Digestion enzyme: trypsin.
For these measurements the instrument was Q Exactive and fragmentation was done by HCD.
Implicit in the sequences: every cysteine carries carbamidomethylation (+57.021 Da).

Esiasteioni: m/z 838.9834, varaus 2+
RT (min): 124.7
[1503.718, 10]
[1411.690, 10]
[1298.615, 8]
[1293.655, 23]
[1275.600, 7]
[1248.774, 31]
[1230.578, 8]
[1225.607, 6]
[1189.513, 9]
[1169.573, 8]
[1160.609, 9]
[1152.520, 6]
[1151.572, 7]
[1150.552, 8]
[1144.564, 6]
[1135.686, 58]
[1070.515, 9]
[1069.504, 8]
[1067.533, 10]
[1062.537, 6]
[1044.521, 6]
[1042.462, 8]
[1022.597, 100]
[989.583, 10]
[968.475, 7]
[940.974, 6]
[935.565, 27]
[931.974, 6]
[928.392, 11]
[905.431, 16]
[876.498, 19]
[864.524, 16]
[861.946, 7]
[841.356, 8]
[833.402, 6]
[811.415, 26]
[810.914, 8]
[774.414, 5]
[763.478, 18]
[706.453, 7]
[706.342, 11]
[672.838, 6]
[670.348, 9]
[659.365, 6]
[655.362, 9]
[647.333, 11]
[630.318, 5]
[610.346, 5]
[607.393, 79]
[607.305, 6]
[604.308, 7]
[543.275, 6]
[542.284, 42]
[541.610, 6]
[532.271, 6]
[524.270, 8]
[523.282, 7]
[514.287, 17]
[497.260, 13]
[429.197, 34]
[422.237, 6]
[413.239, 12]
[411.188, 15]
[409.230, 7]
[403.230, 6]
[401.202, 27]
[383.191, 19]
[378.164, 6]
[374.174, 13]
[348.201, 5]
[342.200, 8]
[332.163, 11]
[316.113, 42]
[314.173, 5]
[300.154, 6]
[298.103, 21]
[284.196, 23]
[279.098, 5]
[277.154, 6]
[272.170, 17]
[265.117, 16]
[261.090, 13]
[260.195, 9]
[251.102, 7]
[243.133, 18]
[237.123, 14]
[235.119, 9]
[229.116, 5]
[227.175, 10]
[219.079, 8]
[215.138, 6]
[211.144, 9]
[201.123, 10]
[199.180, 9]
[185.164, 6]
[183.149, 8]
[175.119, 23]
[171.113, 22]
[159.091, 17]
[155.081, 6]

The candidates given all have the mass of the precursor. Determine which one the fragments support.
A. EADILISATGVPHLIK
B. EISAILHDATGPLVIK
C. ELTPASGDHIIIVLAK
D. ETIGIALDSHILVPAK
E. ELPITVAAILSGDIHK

EADILISATGVPHLIK (A).

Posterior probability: 0.99
Annotation:
y10 1022.597
y5 607.393
y11 1135.686
b5 542.284
b3 316.113
b4 429.197
y12 1248.774
y9 935.565
a4 401.202
b3-H2O 298.103
y7 763.478
a5 514.287
y8 864.524
b4-H2O 411.188
int ADIL 413.239
y2 260.195
b6 655.362
b5-H2O 524.270
int DIL 342.200
y6 706.453
int ADI 300.154
int PHL 348.201
Probably co-isolated: SMIVWRPFEEVER [z=2] - y1 175.119, b2 219.079, b3 332.163, y3 403.230, y4 532.271, y7 905.431, b12 1503.718